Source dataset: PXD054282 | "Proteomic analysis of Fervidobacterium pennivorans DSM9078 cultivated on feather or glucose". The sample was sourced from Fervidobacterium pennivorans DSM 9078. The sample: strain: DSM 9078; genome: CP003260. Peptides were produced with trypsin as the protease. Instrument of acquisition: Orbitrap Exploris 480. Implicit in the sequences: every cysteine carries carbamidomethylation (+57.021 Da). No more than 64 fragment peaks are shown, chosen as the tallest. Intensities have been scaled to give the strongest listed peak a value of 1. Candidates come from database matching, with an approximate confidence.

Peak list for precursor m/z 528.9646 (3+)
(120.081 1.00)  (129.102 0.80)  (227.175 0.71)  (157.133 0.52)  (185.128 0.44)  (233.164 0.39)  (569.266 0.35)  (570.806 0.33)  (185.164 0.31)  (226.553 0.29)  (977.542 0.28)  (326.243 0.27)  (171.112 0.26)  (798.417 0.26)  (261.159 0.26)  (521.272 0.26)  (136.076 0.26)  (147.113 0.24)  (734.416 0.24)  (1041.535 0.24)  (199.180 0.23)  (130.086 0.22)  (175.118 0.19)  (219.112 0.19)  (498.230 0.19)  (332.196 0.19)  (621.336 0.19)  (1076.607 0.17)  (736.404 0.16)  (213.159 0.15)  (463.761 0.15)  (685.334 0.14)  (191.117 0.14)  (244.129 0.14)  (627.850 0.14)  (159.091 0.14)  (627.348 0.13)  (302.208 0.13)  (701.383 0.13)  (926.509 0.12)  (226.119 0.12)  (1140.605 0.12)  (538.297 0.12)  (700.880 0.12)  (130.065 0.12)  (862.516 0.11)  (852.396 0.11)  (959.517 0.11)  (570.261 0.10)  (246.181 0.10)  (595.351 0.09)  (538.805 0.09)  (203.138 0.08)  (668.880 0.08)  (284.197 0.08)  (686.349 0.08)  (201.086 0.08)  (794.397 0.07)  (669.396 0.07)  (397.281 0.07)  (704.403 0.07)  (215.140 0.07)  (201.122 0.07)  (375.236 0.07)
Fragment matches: Imm-F = 120.081 | Imm-Y = 136.076 | a2+ = 157.133 | y1+ = 175.118 | b2+ = 185.128 | b3+ = 332.196 | y3+ = 375.236 | y7++ = 463.761 | y8++ = 521.272 | y4+ = 538.297 | y9-CH4SO++ = 538.805 | y9++ = 570.806 | y10-CH4SO++ = 595.351 | y5-CH4SO+ = 621.336 | y10++ = 627.348 | y10++ M+1 = 627.850 | y11-CH4SO++ = 668.880 | y5+ = 685.334 | y11++ = 700.880 | y11++ M+1 = 701.383 | y12-CH4SO++ = 704.403 | y6-CH4SO+ = 734.416 | y12++ = 736.404 | y6+ = 798.417 | y7-CH4SO+ = 862.516 | y7+ = 926.509 | y8-CH4SO+ = 977.542 | y8+ = 1041.535 | y9-CH4SO+ = 1076.607 | y9+ = 1140.605
Match: IAFLVDKLM[Oxidation]YSLR, almost certain, 99%
Modifications: oxidation on M9 | Monoisotopic mass: 1583.8745 Da | Precursor mass error: -1.6 ppm | Matched intensity: 49% | Backbone bonds with an ion: 11 of 12 | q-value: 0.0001 | Source protein: Ferrous iron transport protein B (Ferpe_0793, H9UBL6) | Species: Fervidobacterium pennivorans | Neutral mass: 1583.872 Da